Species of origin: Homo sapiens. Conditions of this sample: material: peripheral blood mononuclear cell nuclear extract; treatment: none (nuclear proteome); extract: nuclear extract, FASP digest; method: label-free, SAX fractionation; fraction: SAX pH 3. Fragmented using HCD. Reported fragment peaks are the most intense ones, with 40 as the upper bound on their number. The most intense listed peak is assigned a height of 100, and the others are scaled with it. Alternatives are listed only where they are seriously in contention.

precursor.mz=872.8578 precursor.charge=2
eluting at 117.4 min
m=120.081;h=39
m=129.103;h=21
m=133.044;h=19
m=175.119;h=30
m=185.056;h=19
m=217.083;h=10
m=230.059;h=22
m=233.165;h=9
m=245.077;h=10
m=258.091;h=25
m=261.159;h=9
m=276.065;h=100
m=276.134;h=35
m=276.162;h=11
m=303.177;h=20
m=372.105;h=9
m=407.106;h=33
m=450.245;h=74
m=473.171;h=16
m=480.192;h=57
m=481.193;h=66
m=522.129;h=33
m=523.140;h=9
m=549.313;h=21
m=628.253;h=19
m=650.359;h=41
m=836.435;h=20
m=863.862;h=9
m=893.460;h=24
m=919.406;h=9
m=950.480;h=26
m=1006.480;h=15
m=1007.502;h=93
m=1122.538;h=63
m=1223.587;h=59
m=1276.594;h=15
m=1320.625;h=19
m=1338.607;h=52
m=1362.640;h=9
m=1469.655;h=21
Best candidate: C(cam)DMDTDGGGWTVFQR [confident, 99%]
Modifications: carbamidomethylation on C1; Calculated monoisotopic mass: 1743.6981 Da; Error: +1.7 ppm; Matched intensity: 69%; Backbone bonds with an ion: 13 of 14; Precursor neutral mass: 1743.701 Da; Residues whose order the peaks leave open: C1-D2
Labelled peaks: 120.081 [imm F]; 133.044 [a1]; 175.119 [y1]; 217.083 [DT internal]; 276.065 [b2]; 276.134 [FQ internal]; 303.177 [y2]; 407.106 [b3]; 450.245 [y3]; 522.129 [b4]; 549.313 [y4]; 650.359 [y5]; 836.435 [y6]; 863.862 [parent-18^2]; 893.460 [y7]; 950.480 [y8]; 1007.502 [y9]; 1122.538 [y10]; 1223.587 [y11]; 1338.607 [y12]; 1469.655 [y13]